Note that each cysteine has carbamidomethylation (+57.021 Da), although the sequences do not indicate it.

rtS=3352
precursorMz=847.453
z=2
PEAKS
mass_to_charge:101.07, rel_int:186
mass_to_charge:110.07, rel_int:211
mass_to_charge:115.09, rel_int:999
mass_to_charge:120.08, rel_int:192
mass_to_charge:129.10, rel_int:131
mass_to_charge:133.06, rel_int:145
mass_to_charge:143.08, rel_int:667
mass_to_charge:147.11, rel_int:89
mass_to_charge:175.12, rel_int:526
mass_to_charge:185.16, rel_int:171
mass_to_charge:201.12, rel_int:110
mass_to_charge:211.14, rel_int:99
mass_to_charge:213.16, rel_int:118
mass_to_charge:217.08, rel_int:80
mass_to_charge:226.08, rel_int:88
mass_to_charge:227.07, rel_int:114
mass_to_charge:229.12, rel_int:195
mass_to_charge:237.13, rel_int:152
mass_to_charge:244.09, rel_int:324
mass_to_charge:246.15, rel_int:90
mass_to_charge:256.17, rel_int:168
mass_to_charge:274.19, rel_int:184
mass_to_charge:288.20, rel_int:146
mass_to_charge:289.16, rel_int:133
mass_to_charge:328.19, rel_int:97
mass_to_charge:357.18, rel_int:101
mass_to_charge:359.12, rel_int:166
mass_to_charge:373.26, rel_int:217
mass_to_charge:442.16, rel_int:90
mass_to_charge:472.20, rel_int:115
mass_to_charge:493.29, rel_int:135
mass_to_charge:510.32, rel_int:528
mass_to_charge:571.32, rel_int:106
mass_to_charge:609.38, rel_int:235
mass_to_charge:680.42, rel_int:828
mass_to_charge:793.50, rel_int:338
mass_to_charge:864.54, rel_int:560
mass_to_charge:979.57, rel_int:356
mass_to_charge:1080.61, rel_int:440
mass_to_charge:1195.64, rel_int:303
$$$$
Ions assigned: [(175.12, "y1"), (274.19, "y2"), (373.26, "y3"), (510.32, "y4"), (609.38, "y5"), (680.42, "y6"), (793.50, "y7"), (864.54, "y8"), (979.57, "y9"), (1080.61, "y10"), (1195.64, "y11"), (143.08, "b1"), (256.17, "b2"), (493.29, "y4-NH3"), (115.09, "a1"), (201.12, "int(LD-CO)"), (217.08, "int(DT)"), (229.12, "int(LD)"), (237.13, "int(VH)"), (244.09, "int(DQ)"), (357.18, "int(LDQ)"), (359.12, "int(DQD)"), (472.20, "int(LDQD)"), (101.07, "immonium Q"), (110.07, "immonium H")]
Best match: (carb)-VLDQDTDAIAVHVVR (very high)
Protein's organism: Homo sapiens
Observed mass: 1692.891 Da
Order not fixed by the main ion series: D3-Q4

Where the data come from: The sample was prepared from Homo sapiens. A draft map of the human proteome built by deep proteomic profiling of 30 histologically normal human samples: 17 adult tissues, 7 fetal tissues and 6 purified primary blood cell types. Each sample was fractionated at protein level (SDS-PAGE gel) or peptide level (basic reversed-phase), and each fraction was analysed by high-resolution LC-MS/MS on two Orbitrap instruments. Sample conditions: clinical group: histologically normal; time: adult; material: platelets; extract: basic reversed-phase peptide fractionation; method: basic reversed-phase fractionation, LTQ Orbitrap Velos; fraction: 06. Digested with trypsin. Frag. method: HCD.